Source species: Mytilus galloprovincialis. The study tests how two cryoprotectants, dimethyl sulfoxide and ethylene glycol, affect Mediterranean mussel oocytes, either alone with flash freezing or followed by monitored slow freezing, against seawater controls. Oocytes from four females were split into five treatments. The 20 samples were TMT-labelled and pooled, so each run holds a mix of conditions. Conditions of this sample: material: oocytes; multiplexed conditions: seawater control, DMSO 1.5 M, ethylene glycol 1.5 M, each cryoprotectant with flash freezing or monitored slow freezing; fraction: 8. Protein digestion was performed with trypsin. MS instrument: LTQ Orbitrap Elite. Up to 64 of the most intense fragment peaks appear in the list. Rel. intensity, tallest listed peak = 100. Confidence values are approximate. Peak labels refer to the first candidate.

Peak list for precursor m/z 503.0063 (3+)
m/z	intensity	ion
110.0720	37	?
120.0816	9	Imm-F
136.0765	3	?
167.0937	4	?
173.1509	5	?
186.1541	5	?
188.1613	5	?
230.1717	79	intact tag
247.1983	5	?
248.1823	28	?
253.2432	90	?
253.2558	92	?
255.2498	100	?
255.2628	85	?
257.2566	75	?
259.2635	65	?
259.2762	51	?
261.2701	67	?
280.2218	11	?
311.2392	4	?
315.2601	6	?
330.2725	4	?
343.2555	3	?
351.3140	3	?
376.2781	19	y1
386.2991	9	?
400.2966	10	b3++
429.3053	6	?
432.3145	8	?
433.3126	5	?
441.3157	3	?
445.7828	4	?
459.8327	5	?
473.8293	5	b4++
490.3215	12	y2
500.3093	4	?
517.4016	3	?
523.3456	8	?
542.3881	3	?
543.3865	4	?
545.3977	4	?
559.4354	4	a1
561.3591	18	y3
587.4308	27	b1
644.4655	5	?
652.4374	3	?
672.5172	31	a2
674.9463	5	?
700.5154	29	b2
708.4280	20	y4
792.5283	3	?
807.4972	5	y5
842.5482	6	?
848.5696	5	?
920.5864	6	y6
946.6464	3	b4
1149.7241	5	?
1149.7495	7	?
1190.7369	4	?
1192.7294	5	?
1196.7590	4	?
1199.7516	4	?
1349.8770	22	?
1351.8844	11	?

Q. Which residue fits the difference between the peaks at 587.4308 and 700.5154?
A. They sit 113.0846 apart, and that matches leucine or isoleucine (L/I) (residue mass 113.0841).

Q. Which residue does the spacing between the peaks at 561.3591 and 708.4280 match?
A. Gap 147.0689: phenylalanine (F), residue mass 147.0684.

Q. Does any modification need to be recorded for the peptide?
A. Yes, this peptide carries a TMT 6/10/11-plex tag on the N-terminus, a TMT 6/10/11-plex tag on K1 and a TMT 6/10/11-plex tag on K7.

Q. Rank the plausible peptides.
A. [TMT6plex]-K[TMT6plex]LVFANK[TMT6plex] 0.99

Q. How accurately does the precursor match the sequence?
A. Theoretical m/z = 503.0040, thus error = +4.5 ppm.

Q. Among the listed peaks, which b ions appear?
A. b1, b2, b3 and b4.